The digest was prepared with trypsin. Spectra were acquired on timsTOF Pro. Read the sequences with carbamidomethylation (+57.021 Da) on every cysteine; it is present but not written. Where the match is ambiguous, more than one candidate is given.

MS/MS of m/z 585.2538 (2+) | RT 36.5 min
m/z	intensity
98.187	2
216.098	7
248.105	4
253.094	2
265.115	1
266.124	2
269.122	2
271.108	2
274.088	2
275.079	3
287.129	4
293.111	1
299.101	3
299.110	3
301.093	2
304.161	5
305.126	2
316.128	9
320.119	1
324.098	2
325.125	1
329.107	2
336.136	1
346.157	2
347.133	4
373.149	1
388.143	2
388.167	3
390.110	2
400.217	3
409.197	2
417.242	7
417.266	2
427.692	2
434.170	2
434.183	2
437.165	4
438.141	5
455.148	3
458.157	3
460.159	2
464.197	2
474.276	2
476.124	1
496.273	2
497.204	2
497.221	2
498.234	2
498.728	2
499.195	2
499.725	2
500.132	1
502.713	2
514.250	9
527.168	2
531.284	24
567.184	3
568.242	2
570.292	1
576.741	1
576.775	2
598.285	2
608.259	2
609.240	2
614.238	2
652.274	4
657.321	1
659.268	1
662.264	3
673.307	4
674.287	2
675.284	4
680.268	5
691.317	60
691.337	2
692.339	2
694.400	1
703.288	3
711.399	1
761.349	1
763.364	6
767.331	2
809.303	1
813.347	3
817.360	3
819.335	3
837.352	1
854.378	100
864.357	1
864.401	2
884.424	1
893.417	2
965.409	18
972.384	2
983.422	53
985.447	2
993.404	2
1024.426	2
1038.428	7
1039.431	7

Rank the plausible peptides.
WEYCNIER
Estimated probability: 99%
Could also be: none in contention

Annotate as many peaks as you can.
mz,ion
854.378,y6
691.317,y5
983.422,y7
531.284,y4
965.409,y7-H2O
514.250,y4-NH3
316.128,b2
417.242,y3
304.161,y2
438.141,int. YCN
287.129,y2-NH3
673.307,y5-H2O
567.184,int. EYCN
400.217,y3-NH3
275.079,int. CN
674.287,y5-NH3
324.098,int. YC
346.157,y5²⁺
427.692,y6²⁺
576.741,prec-NH3²⁺
265.115,int. EY-CO
837.352,y6-NH3
293.111,int. EY

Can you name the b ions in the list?
b2.

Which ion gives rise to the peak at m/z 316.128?
m/z 316.128 is labelled b2, which refers to the first 2 residues (WE), charge 1+.

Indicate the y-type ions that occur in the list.
y2, y3, y4, y5, y6 and y7.

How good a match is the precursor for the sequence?
Calculated m/z 585.2558 implies an error of -3.5 ppm.